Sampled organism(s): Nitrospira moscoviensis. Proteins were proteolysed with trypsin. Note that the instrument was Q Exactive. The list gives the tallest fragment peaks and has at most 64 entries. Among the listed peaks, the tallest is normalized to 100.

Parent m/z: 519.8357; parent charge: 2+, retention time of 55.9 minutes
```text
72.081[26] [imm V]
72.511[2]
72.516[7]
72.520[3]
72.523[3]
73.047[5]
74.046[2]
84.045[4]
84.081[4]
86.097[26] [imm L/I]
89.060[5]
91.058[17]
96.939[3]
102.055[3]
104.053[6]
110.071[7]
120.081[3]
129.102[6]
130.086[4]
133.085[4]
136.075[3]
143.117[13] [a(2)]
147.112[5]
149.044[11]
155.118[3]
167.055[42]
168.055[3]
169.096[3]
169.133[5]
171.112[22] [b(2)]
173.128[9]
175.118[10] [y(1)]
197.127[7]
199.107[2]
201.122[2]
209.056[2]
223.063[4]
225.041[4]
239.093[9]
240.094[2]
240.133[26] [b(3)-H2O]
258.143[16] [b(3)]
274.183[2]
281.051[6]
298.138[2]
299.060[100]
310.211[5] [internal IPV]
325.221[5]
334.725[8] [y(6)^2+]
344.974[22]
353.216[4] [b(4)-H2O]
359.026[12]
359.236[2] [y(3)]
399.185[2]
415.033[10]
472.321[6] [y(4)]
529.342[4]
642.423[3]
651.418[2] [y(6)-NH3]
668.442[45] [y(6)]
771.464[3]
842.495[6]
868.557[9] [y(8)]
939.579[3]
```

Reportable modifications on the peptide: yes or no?
None.

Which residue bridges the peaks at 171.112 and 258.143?
Measured gap 87.031 versus residue mass 87.032: a match to serine (S).

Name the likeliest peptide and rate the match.
VASIPVLIAR (99%)

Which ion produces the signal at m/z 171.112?
The ion b(2) gives the peak at m/z 171.112; it corresponds to the first 2 residues (VA), charge 1+.

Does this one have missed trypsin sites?
Count: 0.